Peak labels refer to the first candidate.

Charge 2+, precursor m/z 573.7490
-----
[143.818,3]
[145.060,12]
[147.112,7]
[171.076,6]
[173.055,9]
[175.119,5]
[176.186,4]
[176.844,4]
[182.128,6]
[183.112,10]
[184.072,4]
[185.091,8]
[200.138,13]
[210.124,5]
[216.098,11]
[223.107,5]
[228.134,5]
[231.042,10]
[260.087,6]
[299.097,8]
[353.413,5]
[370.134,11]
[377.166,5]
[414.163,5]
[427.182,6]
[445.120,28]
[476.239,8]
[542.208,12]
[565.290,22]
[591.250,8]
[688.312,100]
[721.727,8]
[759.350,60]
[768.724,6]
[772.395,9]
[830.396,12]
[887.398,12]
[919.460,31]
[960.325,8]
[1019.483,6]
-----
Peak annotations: 688.312 (y6); 759.350 (y7); 830.396 (y8); 887.398 (y9); 542.208 (internal PDVDD); 145.060 (a2); 216.098 (internal SGA); 370.134 (b5-H2O); 173.055 (b2); 476.239 (y4); 299.097 (b4-H2O); 147.112 (y1); 260.087 (b3); 427.182 (internal PDVD); 377.166 (y3)
Shortlist:
1) GDSGAAPDVDDK (prob. 0.99)
Calculated monoisotopic mass: 1145.4837 Da; Precursor error: -0.2 ppm; From protein: TP53-binding protein 1 (TP53BP1, Q12888); Taxon: Homo sapiens; Order not fixed by the main ion series: G1-D2, P7-D8

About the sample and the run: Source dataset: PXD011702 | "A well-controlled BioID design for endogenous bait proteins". Taxonomy: Homo sapiens. Conditions of this sample: strain: HCT116; material: cells; treatment: doxorubicin and biotin; dose: doxorubicin 1 µM; biotin 50 µM; time: 24 h; medium: McCoy's 5A with dialyzed FBS; extract: streptavidin enrichment of biotinylated proteins. Enzymatic digestion was performed using trypsin. For these measurements the instrument was Q Exactive. Fragment m/z values are singly charged equivalents where a charge could be assigned, and as recorded otherwise.